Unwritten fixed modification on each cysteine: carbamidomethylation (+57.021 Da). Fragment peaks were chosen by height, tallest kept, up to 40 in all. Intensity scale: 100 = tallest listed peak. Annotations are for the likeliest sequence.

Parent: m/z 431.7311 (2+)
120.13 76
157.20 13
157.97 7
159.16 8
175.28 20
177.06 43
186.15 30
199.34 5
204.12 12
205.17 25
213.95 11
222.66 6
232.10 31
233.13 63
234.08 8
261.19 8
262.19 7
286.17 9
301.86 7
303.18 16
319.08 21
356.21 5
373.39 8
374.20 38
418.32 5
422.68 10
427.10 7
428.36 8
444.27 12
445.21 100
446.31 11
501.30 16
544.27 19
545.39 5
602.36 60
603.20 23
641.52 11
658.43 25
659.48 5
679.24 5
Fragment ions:
- y2 +GR, 232.10
- y3 +A, 303.18
- y4 +A, 374.20
- y5 +A, 445.21
- y6 +V, 544.27
- y7 +N, 658.43
- b2 +GF, 205.17
- b3 +N, 319.08
- b4 +V, 418.32
- y3-NH3, 286.17
- y4-H2O, 356.21
- a2, 177.06
- precursor-H2O++, 422.68
- F immonium, 120.13
- y5 isotope, 446.31
- y6 isotope, 545.39
- y7 isotope, 659.48
Candidate peptides: {"GFNVAAAGR": "high"}
Modifications: none | Molecular formula: C37H59N13O11 | Mass error: +2.3 ppm | Share of listed intensity explained: 56% | Precursor neutral mass: 861.448 Da | Order taken from the database: G1-F2, G8-R9

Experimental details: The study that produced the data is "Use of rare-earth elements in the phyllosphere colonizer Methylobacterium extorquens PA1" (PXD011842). The material is from Methylorubrum extorquens PA1. Sample details: strain: PA1; material: bacterial cells. Protease: trypsin. MS/MS on Orbitrap Fusion, fragmentation by HCD. Fragments were measured at unit resolution, so match them within 0.5 m/z.